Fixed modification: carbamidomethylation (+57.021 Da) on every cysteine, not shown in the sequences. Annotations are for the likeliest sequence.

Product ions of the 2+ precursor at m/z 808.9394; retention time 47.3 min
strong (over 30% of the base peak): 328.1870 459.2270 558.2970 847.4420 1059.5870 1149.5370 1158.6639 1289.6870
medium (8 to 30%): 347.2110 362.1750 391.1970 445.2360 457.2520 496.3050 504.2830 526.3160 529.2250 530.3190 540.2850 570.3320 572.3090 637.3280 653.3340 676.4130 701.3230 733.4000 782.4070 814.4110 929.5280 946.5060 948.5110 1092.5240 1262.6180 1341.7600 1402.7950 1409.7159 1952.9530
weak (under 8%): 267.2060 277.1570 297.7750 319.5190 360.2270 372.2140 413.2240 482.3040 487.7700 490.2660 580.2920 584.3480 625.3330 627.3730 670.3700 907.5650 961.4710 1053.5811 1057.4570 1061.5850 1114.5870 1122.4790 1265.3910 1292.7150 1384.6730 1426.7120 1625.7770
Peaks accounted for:
* 457.2520 = y3 +YFK
* 570.3320 = y4 +I
* 733.4000 = y5 +Y
* 847.4420 = y6 +N
* 946.5060 = y7 +V
* 1059.5870 = y8 +L
* 1158.6639 = y9 +V
* 1289.6870 = y10 +M
* 1402.7950 = y11 +L
* 328.1870 = b3 +DVL
* 459.2270 = b4 +M
* 558.2970 = b5 +V
* 277.1570 = y2-NH3
* 540.2850 = b5-H2O
* 391.1970 = int(NYI)
* 490.2660 = int(LVNY)
Proposed peptides:
1. DVLMVLVNYIYFK, probability 99%
Modified residues: none
Molecular formula: C79H121N15O19S
Calculated mass: 1615.8684 Da
Error: -2.6 ppm
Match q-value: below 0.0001
From protein: Kallistatin (SERPINA4, P29622)
Taxon: Homo sapiens

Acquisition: The sample was obtained from Homo sapiens. The proteins were cleaved with trypsin. The instrument used was maXis.